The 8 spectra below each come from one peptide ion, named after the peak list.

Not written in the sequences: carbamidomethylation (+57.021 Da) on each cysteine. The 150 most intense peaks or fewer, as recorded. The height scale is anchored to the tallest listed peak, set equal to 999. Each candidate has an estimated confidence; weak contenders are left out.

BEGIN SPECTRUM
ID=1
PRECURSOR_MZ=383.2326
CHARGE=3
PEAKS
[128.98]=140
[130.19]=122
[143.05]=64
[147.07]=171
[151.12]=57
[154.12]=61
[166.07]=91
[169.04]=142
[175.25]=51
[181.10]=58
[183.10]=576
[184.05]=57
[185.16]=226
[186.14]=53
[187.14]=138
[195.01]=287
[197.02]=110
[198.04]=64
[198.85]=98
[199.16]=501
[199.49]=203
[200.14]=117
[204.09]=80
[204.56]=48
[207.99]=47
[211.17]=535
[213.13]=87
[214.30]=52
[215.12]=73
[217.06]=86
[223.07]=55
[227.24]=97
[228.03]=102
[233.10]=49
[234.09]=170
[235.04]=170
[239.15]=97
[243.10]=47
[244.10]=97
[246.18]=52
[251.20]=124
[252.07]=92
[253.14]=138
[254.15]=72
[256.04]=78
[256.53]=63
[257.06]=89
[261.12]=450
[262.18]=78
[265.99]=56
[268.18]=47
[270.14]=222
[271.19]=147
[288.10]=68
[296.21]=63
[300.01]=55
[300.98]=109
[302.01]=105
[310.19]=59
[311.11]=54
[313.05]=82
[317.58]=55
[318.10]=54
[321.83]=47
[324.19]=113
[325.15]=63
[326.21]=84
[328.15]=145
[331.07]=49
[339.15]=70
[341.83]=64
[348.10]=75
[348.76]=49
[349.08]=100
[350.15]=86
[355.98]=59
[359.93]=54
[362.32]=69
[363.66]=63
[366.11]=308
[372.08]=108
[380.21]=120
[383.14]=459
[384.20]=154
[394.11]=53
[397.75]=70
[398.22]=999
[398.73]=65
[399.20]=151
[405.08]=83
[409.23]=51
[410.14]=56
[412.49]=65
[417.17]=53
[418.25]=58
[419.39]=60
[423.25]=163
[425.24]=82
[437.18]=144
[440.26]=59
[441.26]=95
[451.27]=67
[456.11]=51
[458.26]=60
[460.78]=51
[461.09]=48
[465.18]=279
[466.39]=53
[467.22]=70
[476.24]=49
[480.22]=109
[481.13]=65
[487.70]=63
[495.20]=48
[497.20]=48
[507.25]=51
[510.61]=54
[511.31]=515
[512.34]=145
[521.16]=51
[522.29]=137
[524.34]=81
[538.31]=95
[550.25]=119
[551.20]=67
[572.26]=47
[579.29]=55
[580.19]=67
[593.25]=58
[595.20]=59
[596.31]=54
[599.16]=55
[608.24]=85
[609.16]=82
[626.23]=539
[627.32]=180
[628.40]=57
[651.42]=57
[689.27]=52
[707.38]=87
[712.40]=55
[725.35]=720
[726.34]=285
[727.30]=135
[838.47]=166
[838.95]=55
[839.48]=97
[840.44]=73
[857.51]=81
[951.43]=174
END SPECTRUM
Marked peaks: y1 +K = 147.07; y2 +G = 204.09; y3 +G = 261.12; y4 +H = 398.22; y5 +I = 511.31; y6 +D = 626.23; y7 +V = 725.35; y8 +I = 838.47; y9 +L = 951.43; b2 +VP = 197.02; b3 +L = 310.19; b4 +I = 423.25; b5 +V = 522.29; y3-17 = 244.10; y4-18 = 380.21; y5 iso1 = 512.34; y6 iso1 = 627.32; y7 iso1 = 726.34
Best hit: VPLIVDIHGGK, confident
Mods: none | Precursor mass error: -0.1 ppm | Bonds covered: 9 of 10 | Species: Trichodesmium erythraeum | Observed mass: 1146.676 Da

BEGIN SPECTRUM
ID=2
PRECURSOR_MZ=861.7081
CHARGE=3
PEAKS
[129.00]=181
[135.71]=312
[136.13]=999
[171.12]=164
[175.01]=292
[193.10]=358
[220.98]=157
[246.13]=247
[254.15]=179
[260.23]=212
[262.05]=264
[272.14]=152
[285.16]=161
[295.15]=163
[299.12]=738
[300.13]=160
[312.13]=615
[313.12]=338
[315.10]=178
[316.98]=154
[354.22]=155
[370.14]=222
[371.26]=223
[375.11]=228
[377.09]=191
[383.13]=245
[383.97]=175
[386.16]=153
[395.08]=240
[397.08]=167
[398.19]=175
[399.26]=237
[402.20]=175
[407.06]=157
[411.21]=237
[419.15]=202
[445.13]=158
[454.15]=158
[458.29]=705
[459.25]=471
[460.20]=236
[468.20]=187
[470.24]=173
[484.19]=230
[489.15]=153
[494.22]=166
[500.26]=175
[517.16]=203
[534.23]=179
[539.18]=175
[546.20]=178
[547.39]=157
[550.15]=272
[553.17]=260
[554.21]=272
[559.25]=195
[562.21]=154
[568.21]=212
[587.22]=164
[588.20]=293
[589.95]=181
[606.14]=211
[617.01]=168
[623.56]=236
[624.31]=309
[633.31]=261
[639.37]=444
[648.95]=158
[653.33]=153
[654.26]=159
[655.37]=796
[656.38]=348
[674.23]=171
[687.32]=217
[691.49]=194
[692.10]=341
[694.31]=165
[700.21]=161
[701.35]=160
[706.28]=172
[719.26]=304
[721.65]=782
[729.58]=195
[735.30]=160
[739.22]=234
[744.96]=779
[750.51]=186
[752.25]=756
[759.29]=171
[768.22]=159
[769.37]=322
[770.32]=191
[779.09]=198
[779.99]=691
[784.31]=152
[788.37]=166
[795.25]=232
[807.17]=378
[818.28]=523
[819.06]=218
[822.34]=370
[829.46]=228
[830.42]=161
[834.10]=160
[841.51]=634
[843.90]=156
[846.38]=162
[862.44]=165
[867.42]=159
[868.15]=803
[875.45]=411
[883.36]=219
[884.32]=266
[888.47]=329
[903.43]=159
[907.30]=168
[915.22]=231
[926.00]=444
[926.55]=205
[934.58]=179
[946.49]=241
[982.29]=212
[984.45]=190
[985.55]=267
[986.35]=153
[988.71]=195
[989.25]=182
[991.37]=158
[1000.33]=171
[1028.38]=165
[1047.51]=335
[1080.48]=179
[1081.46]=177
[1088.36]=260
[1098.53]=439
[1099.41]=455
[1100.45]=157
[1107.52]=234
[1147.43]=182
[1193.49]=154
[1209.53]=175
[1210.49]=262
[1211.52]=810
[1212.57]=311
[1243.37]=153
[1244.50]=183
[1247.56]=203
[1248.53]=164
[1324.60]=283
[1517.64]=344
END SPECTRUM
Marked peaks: y1 +R = 175.01; y2 +H = 312.13; y3 +V = 411.21; y5 +PF = 655.37; y6 +N = 769.37; y7 +N = 883.36; y8 +T = 984.45; y9 +N = 1098.53; y13 = 1517.64; y13^2 = 759.29; y15^2 +GC = 868.15; b2 +GY = 220.98; b5-17 = 568.21; a2 = 193.10; imm. Y = 136.13; y5 iso1 = 656.38; y6 iso1 = 770.32
Best hit: GYYSNYTGCGNTFNTNNPFVHR, confident
Mods: only the fixed ones | Precursor mass error: -0.3 ppm | Bonds covered: 11 of 21 | Species: Trichodesmium erythraeum | Observed mass: 2582.102 Da

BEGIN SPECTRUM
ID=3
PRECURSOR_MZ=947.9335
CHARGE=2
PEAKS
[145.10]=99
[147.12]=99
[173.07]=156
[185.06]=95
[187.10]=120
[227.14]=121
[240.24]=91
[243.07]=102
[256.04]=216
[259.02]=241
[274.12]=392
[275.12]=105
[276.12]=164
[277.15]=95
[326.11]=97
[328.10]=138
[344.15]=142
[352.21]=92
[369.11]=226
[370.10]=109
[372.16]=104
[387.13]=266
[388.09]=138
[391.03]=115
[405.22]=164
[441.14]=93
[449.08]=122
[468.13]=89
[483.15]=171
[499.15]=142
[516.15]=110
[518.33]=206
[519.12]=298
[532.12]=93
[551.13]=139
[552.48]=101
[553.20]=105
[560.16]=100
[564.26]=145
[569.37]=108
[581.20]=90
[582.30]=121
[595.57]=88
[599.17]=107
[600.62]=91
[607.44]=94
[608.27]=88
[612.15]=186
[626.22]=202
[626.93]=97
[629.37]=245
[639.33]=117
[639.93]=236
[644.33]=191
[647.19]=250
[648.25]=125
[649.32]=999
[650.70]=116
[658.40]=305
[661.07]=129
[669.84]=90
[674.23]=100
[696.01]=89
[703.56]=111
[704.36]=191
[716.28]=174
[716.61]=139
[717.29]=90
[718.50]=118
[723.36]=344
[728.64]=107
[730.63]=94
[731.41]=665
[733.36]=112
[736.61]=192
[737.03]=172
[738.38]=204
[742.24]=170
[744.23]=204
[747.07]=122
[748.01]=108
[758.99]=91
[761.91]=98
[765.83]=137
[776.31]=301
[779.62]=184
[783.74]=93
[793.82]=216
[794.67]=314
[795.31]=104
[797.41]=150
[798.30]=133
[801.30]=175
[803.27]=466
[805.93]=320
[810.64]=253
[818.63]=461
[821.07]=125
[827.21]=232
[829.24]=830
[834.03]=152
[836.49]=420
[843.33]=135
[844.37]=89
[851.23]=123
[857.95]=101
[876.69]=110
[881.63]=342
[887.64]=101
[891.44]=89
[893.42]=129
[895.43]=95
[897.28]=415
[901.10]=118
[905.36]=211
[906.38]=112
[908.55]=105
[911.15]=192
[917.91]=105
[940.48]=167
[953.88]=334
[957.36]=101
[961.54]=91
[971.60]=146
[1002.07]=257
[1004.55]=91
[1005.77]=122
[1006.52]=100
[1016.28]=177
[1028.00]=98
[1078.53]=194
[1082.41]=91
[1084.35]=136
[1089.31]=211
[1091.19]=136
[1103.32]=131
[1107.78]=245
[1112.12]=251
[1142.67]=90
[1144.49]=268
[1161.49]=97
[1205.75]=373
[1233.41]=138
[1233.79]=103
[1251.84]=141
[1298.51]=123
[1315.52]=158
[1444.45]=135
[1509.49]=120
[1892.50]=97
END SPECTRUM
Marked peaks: y1 +K = 147.12; y2 +E = 276.12; y3 +E = 405.22; y4 +L = 518.33; y5 +E = 647.19; y6 +E = 776.31; y7 +E = 905.36; y9 +QQ = 1161.49; y15^2 = 897.28; b2 +TA = 173.07; b3 +T = 274.12; b4 +L = 387.13; b5 +E = 516.15; b3-18 = 256.04; b4-18 = 369.11; b7-18 = 716.28; a2 = 145.10; y5 iso1 = 648.25; y7 iso1 = 906.38
Best hit: TATLEM[Oxidation]AQQEEELEEK, confident
Mods: oxidation on M6 | Precursor mass error: +0.6 ppm | Bonds covered: 13 of 15 | Species: Trichodesmium erythraeum | Observed mass: 1893.852 Da

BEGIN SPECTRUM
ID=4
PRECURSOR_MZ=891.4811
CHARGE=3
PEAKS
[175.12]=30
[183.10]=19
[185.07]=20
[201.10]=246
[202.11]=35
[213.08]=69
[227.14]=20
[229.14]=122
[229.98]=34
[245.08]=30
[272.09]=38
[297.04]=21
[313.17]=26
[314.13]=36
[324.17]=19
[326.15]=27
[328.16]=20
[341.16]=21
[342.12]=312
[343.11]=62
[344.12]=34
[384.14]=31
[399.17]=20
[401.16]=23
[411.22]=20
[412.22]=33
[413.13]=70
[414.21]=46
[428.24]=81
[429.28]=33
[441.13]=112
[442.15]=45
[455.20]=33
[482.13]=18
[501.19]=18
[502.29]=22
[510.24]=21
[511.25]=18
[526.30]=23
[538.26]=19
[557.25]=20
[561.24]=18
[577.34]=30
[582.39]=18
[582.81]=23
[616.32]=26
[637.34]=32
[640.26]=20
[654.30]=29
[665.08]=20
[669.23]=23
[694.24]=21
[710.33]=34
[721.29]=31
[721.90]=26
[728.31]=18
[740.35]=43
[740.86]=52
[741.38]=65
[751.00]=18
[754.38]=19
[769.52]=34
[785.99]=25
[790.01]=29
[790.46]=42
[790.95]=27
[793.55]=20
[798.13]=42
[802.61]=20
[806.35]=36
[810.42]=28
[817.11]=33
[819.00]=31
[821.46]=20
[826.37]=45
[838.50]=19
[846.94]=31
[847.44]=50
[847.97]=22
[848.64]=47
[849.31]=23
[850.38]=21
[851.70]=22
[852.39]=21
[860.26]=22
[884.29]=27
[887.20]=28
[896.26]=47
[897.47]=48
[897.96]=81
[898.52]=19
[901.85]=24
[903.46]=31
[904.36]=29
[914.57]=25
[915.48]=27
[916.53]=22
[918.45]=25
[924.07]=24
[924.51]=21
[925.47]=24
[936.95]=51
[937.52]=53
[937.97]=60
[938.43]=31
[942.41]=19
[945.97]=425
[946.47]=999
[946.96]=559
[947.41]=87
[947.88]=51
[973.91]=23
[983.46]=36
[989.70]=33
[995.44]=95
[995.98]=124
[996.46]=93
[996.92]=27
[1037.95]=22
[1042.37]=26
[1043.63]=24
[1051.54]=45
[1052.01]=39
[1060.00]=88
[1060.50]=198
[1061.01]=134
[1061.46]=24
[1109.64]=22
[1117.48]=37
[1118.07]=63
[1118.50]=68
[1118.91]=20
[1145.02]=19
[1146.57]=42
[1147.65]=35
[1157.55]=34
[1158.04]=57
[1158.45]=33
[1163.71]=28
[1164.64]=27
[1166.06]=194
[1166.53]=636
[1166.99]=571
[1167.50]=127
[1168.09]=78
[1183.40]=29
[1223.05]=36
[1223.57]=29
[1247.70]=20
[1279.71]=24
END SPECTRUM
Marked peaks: y1 +R = 175.12; y2 +P = 272.09; y3 +R = 428.24; y5 +PE = 654.30; y10 = 1163.71; y16^2 = 897.96; y17^2 +P = 946.47; y18^2 +V = 995.98; y19^2 +E = 1060.50; y21^2 +PD = 1166.53; b2 +DI = 229.14; b3 +L = 342.12; a2 = 201.10
Best hit: DILPDEVPTNVSQTPVLSLPERPR, confident
Mods: none | Precursor mass error: +1.3 ppm | Bonds covered: 11 of 23 | Species: Trichodesmium erythraeum | Observed mass: 2671.421 Da

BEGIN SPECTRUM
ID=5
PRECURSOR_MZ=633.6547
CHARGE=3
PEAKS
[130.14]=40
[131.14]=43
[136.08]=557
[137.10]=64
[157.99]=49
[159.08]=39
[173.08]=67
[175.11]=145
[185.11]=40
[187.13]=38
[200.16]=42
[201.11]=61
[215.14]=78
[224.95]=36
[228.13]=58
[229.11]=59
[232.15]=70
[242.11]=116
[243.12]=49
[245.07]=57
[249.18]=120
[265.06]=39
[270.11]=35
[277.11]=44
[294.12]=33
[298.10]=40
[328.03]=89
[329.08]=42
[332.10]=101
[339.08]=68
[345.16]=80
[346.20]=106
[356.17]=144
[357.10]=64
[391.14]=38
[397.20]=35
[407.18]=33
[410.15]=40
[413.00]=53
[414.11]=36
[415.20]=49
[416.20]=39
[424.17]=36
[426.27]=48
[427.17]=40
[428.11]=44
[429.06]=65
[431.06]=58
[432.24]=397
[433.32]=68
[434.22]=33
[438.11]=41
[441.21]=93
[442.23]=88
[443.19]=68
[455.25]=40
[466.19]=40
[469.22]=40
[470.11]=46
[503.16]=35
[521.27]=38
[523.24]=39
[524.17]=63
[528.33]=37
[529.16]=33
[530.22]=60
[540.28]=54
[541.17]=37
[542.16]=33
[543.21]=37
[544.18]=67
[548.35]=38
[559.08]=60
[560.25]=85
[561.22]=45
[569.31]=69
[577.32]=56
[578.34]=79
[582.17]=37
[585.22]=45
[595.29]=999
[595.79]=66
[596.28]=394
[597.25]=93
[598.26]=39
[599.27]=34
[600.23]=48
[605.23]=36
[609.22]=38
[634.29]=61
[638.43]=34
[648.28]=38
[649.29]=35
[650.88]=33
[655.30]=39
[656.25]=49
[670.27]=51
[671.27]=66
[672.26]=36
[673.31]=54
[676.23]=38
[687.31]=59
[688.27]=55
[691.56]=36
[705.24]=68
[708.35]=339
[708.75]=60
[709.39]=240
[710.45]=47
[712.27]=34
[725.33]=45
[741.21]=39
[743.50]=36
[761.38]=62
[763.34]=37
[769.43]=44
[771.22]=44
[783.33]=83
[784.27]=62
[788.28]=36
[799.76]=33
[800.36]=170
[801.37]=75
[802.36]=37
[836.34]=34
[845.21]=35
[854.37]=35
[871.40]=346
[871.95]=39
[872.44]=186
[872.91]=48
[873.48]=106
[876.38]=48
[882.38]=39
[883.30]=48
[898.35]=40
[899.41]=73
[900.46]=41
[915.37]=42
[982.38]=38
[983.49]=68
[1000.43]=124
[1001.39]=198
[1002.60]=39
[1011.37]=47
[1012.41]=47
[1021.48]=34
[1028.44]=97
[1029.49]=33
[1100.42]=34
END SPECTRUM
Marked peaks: y1 +R = 175.11; y2 +G = 232.15; y3 +I = 345.16; y4 +S = 432.24; y5 +Y = 595.29; y6 +L = 708.35; y7 +Y = 871.40; y8 +E = 1000.43; b2 +IQ = 242.11; b3 +N = 356.17; b4 +I = 469.22; b6 +SD = 671.27; b7 +E = 800.36; b8 +V = 899.41; b9 +E = 1028.44; b7-17 = 783.33; a4 or b8-18^2 = 441.21; imm. Y = 136.08; y4 iso1 = 433.32; b7 iso1 = 801.37; b8 iso1 = 900.46; b9 iso1 = 1029.49
Best hit: IQNISDEVEYLYSIGR, confident
Mods: none | Precursor mass error: +0.1 ppm | Bonds covered: 13 of 15 | Species: Trichodesmium erythraeum | Observed mass: 1897.942 Da

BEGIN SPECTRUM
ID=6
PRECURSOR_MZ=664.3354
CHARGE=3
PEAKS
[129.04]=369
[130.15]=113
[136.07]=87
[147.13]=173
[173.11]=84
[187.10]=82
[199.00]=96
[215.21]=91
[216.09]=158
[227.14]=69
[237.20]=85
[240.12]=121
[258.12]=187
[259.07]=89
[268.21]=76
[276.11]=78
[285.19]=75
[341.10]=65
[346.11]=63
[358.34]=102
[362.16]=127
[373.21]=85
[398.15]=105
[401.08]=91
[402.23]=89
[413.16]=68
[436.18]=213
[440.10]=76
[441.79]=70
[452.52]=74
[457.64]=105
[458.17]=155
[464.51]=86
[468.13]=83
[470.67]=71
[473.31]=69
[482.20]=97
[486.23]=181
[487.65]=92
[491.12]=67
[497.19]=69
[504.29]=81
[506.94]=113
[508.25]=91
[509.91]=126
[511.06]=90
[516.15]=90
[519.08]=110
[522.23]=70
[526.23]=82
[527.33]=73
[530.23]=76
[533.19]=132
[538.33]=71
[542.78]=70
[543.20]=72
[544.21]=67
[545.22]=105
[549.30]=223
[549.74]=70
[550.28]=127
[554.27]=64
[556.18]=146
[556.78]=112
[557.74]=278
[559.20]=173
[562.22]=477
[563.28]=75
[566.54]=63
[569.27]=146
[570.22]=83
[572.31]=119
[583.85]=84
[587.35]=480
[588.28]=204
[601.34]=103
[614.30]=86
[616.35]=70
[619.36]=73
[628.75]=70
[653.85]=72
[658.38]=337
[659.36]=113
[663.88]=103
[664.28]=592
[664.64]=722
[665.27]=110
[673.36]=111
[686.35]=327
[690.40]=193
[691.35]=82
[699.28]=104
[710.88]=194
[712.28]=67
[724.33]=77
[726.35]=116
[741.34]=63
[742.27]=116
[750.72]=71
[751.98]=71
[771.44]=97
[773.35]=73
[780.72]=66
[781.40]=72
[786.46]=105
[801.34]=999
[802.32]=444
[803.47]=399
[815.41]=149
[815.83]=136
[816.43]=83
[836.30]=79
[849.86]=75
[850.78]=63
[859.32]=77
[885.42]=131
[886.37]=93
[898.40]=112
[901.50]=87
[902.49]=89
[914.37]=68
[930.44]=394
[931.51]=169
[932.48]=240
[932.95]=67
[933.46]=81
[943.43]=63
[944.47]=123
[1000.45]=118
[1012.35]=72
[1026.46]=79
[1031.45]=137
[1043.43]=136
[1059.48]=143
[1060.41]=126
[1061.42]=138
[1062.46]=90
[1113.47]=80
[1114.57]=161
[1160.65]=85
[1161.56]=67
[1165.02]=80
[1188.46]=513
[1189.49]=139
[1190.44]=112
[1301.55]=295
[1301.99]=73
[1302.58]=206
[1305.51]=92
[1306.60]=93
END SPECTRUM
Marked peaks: y1 +K = 147.13; y3 +SQ = 362.16; y4 +E = 491.12; y5 +A = 562.22; y6 +K = 690.40; y7 +I = 803.47; y8 +E = 932.48; y11 +DEE = 1305.51; b3 +RES = 373.21; b3^2 = 187.10; b4 +I = 486.23; b5 +T = 587.35; b6 +V = 686.35; b7 +D = 801.34; b8 +E = 930.44; b9 +E = 1059.48; b9^2 = 530.23; b10 +E = 1188.46; b11 +I = 1301.55; b14^2 +KAE = 815.41; y4-18 = 473.31; y5-17 = 545.22; y6-17 = 673.36; b2-18 = 268.21; a7 = 773.35; a1 or y1-18 = 129.04; a2 or y2-17 = 258.12; b5-18 or y15^3 = 569.27; precursor-18^3 = 658.38; y5 iso1 = 563.28; b5 iso1 = 588.28; y6 iso1 = 691.35; b7 iso1 = 802.32; b8 iso1 = 931.51; b10 iso1 = 1189.49; y11 iso1 = 1306.60
Best hit: RESITVDEEEIKAESQK, confident
Mods: none | Precursor mass error: -0.6 ppm | Bonds covered: 13 of 16 | Species: Trichodesmium erythraeum | Observed mass: 1989.984 Da

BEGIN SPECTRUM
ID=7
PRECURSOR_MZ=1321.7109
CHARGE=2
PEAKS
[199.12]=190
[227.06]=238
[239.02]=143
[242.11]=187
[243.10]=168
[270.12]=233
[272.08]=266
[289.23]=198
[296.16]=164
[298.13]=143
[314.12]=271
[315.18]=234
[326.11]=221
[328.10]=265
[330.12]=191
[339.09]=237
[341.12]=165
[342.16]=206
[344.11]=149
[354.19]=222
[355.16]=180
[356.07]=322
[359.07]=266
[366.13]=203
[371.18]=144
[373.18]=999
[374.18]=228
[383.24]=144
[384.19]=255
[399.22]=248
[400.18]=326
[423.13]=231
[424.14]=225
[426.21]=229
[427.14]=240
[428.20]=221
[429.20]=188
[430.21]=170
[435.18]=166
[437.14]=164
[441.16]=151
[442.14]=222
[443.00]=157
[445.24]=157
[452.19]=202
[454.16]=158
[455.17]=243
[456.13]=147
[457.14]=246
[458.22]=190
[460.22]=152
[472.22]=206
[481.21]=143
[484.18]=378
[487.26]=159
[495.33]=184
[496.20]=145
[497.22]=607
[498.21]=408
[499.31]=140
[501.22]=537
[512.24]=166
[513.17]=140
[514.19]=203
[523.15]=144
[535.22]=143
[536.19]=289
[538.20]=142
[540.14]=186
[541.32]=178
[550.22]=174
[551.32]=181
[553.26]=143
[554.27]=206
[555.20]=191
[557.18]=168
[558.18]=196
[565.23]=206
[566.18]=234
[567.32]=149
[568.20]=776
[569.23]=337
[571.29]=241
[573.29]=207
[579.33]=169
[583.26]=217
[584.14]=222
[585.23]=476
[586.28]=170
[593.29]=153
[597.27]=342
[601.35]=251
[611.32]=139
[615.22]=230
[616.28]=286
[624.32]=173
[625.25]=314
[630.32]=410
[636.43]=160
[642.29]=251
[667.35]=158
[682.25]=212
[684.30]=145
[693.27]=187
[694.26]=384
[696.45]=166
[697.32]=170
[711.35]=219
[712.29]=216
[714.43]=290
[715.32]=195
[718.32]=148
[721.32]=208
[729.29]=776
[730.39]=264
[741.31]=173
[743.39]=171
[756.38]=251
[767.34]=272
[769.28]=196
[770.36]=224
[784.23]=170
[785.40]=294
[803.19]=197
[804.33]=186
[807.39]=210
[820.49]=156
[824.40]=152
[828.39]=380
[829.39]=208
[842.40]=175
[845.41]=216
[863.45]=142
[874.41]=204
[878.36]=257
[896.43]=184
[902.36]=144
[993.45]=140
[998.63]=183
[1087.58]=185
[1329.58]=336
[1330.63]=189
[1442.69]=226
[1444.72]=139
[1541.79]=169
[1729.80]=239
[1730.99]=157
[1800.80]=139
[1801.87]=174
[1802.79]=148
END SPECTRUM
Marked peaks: y3 +PEK = 373.18; y4 +K = 501.22; y5 +E = 630.32; y7 +VV = 828.39; y9 +AV = 998.63; y12 +TTE = 1329.58; y13 +L = 1442.69; y14 +V = 1541.79; y16 +GM = 1729.80; b3 +SAL = 272.08; b4 +Q = 400.18; b5 +N = 514.19; b6 +A = 585.23; b7 +G = 642.29; b9 +SI = 842.40; y3-17 = 356.07; y4-17 = 484.18; b5-17 = 497.22; b6-17 = 568.20; b7-18 = 624.32; b7-17 = 625.25; b9-18 = 824.40; b10-17 = 896.43; y6-18 or b8-18 = 711.35; b8 or y6 = 729.29; y3 iso1 = 374.18; b6-17 iso1 = 569.23; b6 iso1 = 586.28; y7 iso1 = 829.39; y12 iso1 = 1330.63; y16 iso1 = 1730.99
Best hit: SALQNAGSIAGMVLTTEAVVVEKPEK, confident
Mods: none | Precursor mass error: +2.9 ppm | Bonds covered: 15 of 25 | Species: Trichodesmium erythraeum | Observed mass: 2641.407 Da

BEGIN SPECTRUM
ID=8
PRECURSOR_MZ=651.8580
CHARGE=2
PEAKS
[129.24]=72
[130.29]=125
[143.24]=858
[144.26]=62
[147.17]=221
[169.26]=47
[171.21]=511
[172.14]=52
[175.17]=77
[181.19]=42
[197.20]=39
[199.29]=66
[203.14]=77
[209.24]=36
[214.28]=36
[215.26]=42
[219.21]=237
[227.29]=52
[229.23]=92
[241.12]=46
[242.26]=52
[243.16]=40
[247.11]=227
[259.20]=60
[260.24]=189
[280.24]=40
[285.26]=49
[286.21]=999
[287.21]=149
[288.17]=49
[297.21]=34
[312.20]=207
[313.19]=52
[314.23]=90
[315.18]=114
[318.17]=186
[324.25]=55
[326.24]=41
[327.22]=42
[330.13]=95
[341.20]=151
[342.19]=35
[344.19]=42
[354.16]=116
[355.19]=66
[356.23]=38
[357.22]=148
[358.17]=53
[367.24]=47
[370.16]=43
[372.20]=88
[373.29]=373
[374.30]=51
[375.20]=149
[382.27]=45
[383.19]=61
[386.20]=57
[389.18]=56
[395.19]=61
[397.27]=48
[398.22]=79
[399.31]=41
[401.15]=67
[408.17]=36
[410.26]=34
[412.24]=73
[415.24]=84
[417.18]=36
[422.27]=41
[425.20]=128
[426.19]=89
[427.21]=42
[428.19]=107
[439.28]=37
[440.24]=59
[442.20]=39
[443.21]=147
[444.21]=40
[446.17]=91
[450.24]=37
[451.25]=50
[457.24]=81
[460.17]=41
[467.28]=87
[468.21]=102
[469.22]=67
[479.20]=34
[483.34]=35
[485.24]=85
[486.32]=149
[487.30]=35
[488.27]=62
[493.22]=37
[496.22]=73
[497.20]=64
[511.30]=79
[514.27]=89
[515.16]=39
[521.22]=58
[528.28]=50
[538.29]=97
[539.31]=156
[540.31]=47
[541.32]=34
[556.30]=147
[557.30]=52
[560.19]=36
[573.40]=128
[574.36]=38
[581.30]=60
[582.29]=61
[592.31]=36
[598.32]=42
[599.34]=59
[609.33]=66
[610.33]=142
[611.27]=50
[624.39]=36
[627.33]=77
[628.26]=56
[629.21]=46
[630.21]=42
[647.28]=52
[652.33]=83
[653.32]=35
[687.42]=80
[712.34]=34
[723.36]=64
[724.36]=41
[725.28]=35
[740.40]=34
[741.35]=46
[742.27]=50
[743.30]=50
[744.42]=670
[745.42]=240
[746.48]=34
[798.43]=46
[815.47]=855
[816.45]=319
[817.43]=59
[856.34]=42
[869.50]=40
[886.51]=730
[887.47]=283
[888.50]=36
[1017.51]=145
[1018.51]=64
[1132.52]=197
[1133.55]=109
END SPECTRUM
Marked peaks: y1 +K = 147.17; y2 +I = 260.24; y3 +L = 373.29; y4 +I = 486.32; y5 +S = 573.40; y6 +N = 687.42; y7 +G = 744.42; y8 +A = 815.47; y9 +A = 886.51; y10 +M = 1017.51; y11 +D = 1132.52; b2 +GI = 171.21; b3 +D = 286.21; b4 +M = 417.18; b5 +A = 488.27; y5-17 = 556.30; y8-17 = 798.43; y9-17 = 869.50; b7-18 = 598.32; b8-18 = 712.34; a2 = 143.24; a4 = 389.18; a5 = 460.17; y3 iso1 = 374.30; y4 iso1 = 487.30; y5-17 iso1 = 557.30; y5 iso1 = 574.36; y7 iso1 = 745.42; y8 iso1 = 816.45; y9 iso1 = 887.47; y10 iso1 = 1018.51; y11 iso1 = 1133.55
Best hit: GIDMAAGNSILIK, confident
Mods: none | Precursor mass error: +0.1 ppm | Bonds covered: 11 of 12 | Species: Trichodesmium erythraeum | Observed mass: 1301.701 Da

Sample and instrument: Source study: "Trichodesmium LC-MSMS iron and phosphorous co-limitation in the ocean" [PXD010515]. This one is from Trichodesmium erythraeum IMS101. Proteins were cut into peptides with trypsin. Which instrument? Orbitrap Fusion. Low-resolution MS/MS; allow 0.5 m/z on fragment masses.